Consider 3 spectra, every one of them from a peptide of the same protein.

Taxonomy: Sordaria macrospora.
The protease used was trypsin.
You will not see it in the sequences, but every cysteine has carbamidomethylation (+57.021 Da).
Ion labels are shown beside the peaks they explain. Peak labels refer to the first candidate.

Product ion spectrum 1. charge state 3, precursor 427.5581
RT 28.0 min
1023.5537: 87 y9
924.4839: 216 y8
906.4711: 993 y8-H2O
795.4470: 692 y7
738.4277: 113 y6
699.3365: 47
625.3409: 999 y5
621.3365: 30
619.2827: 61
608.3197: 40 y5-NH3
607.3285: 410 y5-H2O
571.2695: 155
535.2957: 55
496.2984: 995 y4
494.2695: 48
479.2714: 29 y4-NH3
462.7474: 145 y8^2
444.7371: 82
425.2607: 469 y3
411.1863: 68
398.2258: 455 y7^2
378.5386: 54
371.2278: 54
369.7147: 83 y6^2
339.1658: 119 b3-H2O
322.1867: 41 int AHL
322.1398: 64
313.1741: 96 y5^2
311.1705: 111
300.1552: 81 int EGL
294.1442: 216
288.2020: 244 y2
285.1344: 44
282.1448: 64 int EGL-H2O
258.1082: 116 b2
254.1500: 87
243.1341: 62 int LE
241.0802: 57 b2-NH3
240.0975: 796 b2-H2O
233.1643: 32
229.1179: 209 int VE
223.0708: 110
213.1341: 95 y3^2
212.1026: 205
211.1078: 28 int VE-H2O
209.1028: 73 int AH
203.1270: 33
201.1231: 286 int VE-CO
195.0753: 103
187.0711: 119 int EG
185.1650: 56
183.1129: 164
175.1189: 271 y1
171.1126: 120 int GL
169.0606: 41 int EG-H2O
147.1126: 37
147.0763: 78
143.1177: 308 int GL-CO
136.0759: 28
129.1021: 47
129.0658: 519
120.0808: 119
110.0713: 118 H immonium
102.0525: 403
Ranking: {"EQVEGLEAHLR": 0.99}

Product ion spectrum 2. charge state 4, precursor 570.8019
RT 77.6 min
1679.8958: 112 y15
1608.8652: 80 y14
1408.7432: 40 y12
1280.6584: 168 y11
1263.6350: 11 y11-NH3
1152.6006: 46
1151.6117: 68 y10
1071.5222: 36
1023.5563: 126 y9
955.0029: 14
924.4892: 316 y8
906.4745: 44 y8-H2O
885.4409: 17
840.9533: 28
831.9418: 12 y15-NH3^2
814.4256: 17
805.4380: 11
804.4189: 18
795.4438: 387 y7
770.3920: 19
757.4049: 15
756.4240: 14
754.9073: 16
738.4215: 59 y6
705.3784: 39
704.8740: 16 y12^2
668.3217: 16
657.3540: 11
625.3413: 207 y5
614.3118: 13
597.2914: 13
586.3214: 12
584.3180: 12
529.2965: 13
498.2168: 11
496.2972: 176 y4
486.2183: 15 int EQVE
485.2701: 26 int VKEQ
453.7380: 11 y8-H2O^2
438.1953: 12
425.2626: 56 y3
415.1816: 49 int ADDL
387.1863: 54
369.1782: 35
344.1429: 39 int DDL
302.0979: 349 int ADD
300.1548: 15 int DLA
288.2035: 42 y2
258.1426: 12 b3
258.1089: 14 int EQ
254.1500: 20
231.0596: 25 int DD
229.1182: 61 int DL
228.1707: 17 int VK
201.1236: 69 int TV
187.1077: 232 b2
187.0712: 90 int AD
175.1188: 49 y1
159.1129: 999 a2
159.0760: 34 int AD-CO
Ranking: {"SVADDLATVKEQVEGLEAHLR": 0.99}

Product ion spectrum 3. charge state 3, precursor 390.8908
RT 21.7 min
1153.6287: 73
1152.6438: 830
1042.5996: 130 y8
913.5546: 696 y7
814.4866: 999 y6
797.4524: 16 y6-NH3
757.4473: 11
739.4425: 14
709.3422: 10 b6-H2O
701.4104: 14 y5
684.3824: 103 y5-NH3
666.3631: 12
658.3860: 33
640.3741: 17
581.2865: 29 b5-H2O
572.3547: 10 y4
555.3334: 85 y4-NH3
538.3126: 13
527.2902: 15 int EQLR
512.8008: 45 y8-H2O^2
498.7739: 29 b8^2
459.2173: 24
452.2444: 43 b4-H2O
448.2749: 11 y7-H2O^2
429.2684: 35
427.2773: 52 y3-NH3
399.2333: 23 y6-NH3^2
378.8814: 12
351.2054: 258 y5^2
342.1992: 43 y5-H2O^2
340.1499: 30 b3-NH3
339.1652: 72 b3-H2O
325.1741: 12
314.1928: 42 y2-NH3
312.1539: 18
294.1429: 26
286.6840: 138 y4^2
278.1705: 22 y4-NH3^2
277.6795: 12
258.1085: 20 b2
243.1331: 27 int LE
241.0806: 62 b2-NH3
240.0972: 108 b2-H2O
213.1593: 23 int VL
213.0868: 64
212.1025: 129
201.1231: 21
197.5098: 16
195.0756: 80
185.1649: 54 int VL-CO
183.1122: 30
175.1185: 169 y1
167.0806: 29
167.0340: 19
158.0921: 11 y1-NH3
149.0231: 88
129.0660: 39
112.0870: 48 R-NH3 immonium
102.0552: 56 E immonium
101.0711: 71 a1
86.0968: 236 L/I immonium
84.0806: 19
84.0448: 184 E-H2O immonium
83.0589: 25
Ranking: {"QEVLEQLRR": 0.99}

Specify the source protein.
Endocytosis protein 3 (SMACR_01000, A0A8S8ZLS1).

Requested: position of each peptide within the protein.
SVADDLATVKEQVEGLEAHLR (356-376), EQVEGLEAHLR (366-376), QEVLEQLRR (379-387).

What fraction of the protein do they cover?
Coverage by residue: 30 of 396 (8%).